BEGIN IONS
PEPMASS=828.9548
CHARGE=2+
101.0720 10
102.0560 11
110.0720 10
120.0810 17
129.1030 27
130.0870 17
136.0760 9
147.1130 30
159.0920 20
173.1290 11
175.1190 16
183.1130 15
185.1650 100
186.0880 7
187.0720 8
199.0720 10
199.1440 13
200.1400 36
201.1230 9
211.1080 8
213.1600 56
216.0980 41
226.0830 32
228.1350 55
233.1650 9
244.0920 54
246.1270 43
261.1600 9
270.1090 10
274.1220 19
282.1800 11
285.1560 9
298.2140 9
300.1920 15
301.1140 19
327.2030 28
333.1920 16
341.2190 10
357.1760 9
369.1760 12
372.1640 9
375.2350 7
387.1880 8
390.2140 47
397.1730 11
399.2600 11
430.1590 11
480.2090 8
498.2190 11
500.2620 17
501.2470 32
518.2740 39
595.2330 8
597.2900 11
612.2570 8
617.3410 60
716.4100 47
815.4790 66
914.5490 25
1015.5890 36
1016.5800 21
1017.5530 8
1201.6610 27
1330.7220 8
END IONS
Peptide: VLNEGETVVVVQGWK
Conf.: 99%
PTMs: none | Formula: C75H121N19O23 | Monoisotopic mass: 1655.8883 Da | Share of listed intensity explained: 79% | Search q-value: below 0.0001 | From protein: Pyruvate kinase (ace-8, Q7RVA8) | Position in protein: 489-503 | Taxon: Neurospora crassa | Precursor neutral mass: 1655.895 Da | Residues the ladder does not order: V1-L2, G5-E6
Explained peaks:
imm Q: 101.0720
imm E: 102.0560
y1-18: 129.1030
y1-17: 130.0870
y1: 147.1130
imm W: 159.0920
internal TV-28: 173.1290
internal TV-18: 183.1130
a2: 185.1650
internal QG: 186.0880
internal EG: 187.0720
internal VV: 199.1440
internal LN-28: 200.1400
internal TV: 201.1230
b2: 213.1600
internal NE-28: 216.0980
internal NE-18: 226.0830
internal LN: 228.1350
internal NE: 244.0920
internal TVV-18: 282.1800
internal VQG: 285.1560
internal VVV: 298.2140
internal TVV: 300.1920
internal NEG: 301.1140
b3: 327.2030
y2: 333.1920
internal LNE: 357.1760
internal QGW: 372.1640
internal GETV: 387.1880
y3: 390.2140
internal TVVV: 399.2600
internal NEGE: 430.1590
y4-18: 500.2620
y4-17: 501.2470
y4: 518.2740
y5: 617.3410
y6: 716.4100
y7: 815.4790
y8: 914.5490
y9: 1015.5890
y11: 1201.6610

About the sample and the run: Taxonomy: Neurospora crassa. Experimental condition: strain: FGSC 2489; genotype: wild type; medium: Vogel's salts, pre-grown on 2% sucrose; treatment: D-galacturonic acid + L-rhamnose; dose: 1 mM each; time: 2 minute. Proteolysis was carried out with trypsin. Mass spectrometer: Q Exactive.